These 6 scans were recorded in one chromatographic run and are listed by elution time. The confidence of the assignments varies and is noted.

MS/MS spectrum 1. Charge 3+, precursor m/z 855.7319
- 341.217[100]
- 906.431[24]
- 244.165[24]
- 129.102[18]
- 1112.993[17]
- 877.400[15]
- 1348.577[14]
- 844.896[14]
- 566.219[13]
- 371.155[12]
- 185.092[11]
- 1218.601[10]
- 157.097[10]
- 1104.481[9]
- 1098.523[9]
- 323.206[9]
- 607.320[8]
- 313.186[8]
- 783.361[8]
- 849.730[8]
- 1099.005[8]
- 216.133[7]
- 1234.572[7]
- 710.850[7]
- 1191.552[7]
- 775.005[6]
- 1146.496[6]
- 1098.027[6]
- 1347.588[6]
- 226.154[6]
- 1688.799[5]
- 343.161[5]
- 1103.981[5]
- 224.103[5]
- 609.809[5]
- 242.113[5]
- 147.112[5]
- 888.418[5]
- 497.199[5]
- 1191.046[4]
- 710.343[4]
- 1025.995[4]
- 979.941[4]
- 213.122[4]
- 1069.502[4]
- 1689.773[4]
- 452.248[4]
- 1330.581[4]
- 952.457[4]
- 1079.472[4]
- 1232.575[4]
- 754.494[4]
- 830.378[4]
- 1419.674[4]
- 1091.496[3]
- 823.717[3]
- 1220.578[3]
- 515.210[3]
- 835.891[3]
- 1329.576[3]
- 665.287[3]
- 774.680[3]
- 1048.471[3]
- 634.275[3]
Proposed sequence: PSGEGSFSKPGDGGSPSKPSDHEPPK
Confidence in the match: 99%
Assigned peaks:
y1-H2O 129.102
y1 147.112
a2 157.097
b2 185.092
int SK 216.133
b3-H2O 224.103
y2-H2O 226.154
b3 242.113
y2 244.165
int SKP 313.186
y3-H2O 323.206
y3 341.217
a4 343.161
b4 371.155
y4-H2O 452.248
b6-H2O 497.199
b6 515.210
int PSDHE 566.219
y5 607.320
y11++ 609.809
b15-H2O++ 665.287
y14++ 710.343
y14++ isotope 710.850
b18++ 830.378
y17-H2O++ 835.891
y17++ 844.896
p-H2O+++ 849.730
b9 877.400
y8-H2O 888.418
y8 906.431
y19++ 952.457
b21++ 979.941
y20++ 1025.995
b22++ 1048.471
y21++ 1069.502
y22++ 1098.027
y22++ isotope 1098.523
b23-H2O++ 1103.981
b23-NH3++ 1104.481
b23++ 1112.993
b12 1146.496
y24++ 1191.046
y24++ isotope 1191.552
y11 1218.601
y25++ 1234.572
b15-H2O 1329.576
b15-H2O isotope 1330.581
b15 1347.588
y14 1419.674
y17 1688.799

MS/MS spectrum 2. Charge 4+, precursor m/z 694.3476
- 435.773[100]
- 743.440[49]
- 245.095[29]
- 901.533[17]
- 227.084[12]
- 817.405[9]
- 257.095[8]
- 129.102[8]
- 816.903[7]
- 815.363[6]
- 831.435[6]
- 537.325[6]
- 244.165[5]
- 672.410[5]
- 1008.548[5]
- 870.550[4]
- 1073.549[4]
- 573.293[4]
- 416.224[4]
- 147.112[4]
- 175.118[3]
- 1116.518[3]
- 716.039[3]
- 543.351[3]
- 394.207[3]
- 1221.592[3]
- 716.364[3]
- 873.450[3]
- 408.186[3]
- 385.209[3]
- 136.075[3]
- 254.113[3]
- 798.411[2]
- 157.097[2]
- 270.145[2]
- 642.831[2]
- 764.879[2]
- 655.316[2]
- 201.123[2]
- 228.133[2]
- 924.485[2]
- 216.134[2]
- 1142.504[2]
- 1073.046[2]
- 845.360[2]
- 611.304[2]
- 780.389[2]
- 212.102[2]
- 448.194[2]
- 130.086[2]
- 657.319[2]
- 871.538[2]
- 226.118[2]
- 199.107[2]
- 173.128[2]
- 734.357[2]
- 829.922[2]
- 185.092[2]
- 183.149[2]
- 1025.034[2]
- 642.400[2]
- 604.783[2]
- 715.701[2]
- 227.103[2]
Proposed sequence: PSSLMNPSLSKPNISPSHSRPPGGSDK
Confidence in the match: 90%
Assigned peaks:
y1-H2O 129.102
y1-NH3 130.086
y1 147.112
a2 157.097
b2 185.092
b3-H2O 254.113
b4 385.209
y12++ 611.304
y7 657.319
y21+++ 715.701
y21+++ isotope 716.039
y16++ 816.903
b16-NH3++ 817.405
y18++ 924.485
y21++ 1073.046
y21++ isotope 1073.549
y12 1221.592

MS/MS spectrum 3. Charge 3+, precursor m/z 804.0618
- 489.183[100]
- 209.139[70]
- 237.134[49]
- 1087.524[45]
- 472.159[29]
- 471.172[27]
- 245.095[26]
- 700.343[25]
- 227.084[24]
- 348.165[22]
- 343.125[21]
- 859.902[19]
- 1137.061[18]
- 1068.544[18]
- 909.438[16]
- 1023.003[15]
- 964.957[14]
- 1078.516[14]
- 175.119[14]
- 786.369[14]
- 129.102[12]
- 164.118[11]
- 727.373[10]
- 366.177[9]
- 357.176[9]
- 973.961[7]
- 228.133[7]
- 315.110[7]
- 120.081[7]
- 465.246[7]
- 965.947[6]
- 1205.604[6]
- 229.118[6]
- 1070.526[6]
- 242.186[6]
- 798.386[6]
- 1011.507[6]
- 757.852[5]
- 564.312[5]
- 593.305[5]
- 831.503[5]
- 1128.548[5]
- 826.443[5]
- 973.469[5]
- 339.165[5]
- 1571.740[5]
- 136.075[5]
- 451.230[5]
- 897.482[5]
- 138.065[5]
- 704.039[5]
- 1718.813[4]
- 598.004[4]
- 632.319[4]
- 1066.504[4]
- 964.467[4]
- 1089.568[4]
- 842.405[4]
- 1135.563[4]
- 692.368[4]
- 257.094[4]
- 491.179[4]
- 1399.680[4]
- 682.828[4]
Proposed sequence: HVEVQVFGDH[Carbamidomethyl]HGNAVYLFER
Confidence in the match: 70%
Assigned peaks:
immonium F 120.081
immonium Y 136.075
y1 175.119
a2 209.139
int VQ 228.133
int VE 229.118
b2 237.134
int EVQ-H2O 339.165
b3-H2O 348.165
int EVQ 357.176
b3 366.177
y3 451.230
b4 465.246
y4 564.312
b5 593.305
b6 692.368
y11++ 700.343
y5 727.373
y12++ 757.852
y13++ 786.369
p-NH3+++ 798.386
y6 826.443
b15++ 842.405
y14++ 859.902
y7 897.482
y15++ 909.438
y16-H2O++ 964.467
y16-NH3++ 964.957
y16++ 973.469
y17++ 1023.003
y9 1068.544
y18-H2O++ 1078.516
y18++ 1087.524
y19-NH3++ 1128.548
y19++ 1137.061
y10 1205.604
y11 1399.680
y13 1571.740
y14 1718.813

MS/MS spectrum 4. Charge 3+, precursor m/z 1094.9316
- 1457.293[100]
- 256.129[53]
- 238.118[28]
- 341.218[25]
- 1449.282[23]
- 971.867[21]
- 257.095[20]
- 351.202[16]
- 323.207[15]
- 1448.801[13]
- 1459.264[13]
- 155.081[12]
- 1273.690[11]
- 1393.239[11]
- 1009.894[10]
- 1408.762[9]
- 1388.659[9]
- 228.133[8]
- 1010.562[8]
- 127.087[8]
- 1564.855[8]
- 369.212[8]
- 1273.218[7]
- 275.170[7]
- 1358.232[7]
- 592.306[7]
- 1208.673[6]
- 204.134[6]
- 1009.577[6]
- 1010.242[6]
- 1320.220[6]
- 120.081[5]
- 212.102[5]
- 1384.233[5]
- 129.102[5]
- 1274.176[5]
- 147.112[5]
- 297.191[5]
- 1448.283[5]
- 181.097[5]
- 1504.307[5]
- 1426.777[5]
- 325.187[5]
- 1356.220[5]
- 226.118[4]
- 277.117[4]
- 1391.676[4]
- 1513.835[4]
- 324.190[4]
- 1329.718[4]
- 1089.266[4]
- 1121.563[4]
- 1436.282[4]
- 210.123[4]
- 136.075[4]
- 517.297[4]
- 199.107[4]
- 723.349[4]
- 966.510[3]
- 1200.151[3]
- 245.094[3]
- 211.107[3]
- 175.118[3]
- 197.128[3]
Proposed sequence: GPTLPTGLELVNRPPSSTELGRPNPLALEAGK picked at isotope +1
Confidence in the match: 90%
Assigned peaks:
a2 127.087
y1-H2O 129.102
y1 147.112
b2 155.081
int PT-H2O 181.097
int PT 199.107
y2 204.134
int PN 212.102
a3 228.133
b3-H2O 238.118
b3 256.129
y3 275.170
int NPL 325.187
a4 341.218
b4-H2O 351.202
b4 369.212
y5 517.297
y10 1009.577
y23-NH3++ 1200.151
y23++ 1208.673
y25++ 1329.718
y26++ 1358.232
y27++ 1408.762
y28-H2O++ 1448.283
y28++ 1457.293
b29++ 1504.307
y29++ 1513.835

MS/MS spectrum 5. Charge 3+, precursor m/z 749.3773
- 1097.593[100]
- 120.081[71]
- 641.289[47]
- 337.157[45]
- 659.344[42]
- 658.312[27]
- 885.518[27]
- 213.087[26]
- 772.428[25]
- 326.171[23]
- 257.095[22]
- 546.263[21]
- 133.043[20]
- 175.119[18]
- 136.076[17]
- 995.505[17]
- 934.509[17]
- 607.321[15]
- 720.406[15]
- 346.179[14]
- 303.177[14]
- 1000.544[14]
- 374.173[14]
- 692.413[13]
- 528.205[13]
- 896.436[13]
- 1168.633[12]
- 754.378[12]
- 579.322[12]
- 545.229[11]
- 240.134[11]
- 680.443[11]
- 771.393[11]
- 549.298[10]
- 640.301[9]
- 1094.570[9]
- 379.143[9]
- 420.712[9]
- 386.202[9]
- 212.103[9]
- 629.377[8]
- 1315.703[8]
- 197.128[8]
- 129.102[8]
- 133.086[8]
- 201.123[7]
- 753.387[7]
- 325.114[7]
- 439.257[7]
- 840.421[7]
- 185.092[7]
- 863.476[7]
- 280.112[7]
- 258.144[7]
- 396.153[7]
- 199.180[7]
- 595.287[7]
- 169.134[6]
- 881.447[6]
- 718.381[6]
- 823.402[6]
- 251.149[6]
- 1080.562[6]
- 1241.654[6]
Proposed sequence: [Carbamidomethyl]-QSSANLLC[Carbamidomethyl]FAPDLIINEQR
Confidence in the match: 40%
Assigned peaks:
immonium F 120.081
immonium C(cam) 133.043
y1 175.119
int PD-CO 185.092
int PD 213.087
y2 303.177
int PDL 326.171
int C[Carbamidomethyl]FA 379.143
int SANL 386.202
int PDLI 439.257
b5-NH3 528.205
b5 545.229
y4 546.263
y9++ 549.298
b6-H2O 640.301
b6-NH3 641.289
b6 658.312
y5 659.344
b7-H2O 753.387
b7-NH3 754.378
b7 771.393
y6 772.428
y7 885.518
y8 1000.544
y9-NH3 1080.562
y9 1097.593
y10 1168.633
y11 1315.703

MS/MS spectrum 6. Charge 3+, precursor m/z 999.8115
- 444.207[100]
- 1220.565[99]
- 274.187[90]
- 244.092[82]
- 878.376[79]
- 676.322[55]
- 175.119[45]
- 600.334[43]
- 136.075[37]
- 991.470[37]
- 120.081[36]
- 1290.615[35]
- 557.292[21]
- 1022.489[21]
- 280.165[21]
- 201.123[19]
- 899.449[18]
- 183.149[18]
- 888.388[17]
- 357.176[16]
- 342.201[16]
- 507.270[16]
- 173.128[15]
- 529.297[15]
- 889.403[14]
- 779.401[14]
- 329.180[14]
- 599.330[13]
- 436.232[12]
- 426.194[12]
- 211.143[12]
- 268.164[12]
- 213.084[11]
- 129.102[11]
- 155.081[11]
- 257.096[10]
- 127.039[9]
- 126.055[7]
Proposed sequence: SLQDIPPGTFVC[Carbamidomethyl]EYVGELISDSEADVR picked at isotope +1
Confidence in the match: 90%
Assigned peaks:
immonium F 120.081
immonium Y 136.075
int PG 155.081
a2 173.128
y1 175.119
int IP-CO 183.149
b2 201.123
int IP 211.143
int QD 244.092
y2 274.187
b3 329.180
int LQD 357.176
b4-H2O 426.194
b4 444.207
a5 529.297
b5 557.292
y6 676.322
y8 878.376
y9 991.470
y22++ 1220.565
y12 1290.615

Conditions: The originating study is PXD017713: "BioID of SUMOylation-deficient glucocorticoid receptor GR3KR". organism=Homo sapiens. Recorded for this sample: strain: Flp-In 293 T-REx; material: cells; genotype: BirA*-GR3KR SUMOylation-deficient glucocorticoid receptor (K277,293,703R), tetracycline-inducible; treatment: dexamethasone; time: 6 h; extract: Strep-Tactin biotin pull-down. enzyme=trypsin. How were the spectra acquired? On LTQ Orbitrap Elite, using HCD.